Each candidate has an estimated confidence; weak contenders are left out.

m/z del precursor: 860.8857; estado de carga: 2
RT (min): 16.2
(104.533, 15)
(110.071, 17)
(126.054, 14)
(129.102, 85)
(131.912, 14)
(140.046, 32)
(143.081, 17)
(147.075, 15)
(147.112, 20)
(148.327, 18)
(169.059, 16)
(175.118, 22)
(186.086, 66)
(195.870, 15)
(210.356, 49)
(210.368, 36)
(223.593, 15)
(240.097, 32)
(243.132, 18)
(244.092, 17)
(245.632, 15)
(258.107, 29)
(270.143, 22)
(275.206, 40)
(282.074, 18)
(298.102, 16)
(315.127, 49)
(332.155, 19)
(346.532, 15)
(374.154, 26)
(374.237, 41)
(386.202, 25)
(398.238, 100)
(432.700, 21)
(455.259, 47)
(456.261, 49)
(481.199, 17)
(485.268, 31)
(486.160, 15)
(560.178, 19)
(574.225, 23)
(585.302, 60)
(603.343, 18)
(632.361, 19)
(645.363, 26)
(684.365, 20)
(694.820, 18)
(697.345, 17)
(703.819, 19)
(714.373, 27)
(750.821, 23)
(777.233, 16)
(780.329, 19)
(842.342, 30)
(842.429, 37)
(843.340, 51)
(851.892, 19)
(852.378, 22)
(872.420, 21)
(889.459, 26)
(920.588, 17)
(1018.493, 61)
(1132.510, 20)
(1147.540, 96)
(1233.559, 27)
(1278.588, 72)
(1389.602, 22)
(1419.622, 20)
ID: ANEQMEEQEDEIKK
Estimated probability: 0.99
PTMs: none; Calculated mass: 1719.7621 Da; Matched intensity: 34%; Backbone bonds with an ion: 9 of 13; Residues the ladder does not order: A1-N2, Q8-E9, D10-I12
Interpreted peaks: 129.102 y1-H2O; 147.112 y1; 169.059 b2-NH3; 186.086 b2; 275.206 y2; 298.102 b3-NH3; 315.127 b3; 574.225 b5; 632.361 y5; 694.820 y11-H2O++; 703.819 y11++; 852.378 p-NH3++; 889.459 y7; 1018.493 y8; 1147.540 y9; 1278.588 y10; 1389.602 y11-NH3

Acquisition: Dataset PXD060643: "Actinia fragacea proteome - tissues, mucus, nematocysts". The biological source of the sample is Actinia fragacea. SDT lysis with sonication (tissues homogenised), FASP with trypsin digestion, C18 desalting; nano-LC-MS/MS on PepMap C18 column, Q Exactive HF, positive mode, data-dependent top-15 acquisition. Sample conditions: extract: SDT buffer protein extract, trypsin digest. The peptides result from digestion with trypsin. Source instrument: Q Exactive HF.